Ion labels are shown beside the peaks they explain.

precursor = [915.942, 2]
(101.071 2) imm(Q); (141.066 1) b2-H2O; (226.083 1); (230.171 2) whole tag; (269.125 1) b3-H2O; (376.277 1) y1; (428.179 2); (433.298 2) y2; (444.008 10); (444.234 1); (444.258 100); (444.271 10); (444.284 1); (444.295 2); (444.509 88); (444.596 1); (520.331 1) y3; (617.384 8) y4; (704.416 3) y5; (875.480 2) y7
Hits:
#1 GTQNPSQDQGNSPSGK(tmt) (probable, 90%)
Molecular formula: C70[13C]4H120N23[15N]O30
Backbone bonds with an ion: 6 of 15
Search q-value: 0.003

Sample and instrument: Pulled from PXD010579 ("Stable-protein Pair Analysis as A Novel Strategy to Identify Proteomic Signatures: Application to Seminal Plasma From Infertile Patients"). The origin of the sample is Homo sapiens. Sample conditions: material: seminal plasma. Proteins were cut into peptides with trypsin. The instrument in this experiment was LTQ Orbitrap Velos; ions were fragmented by HCD.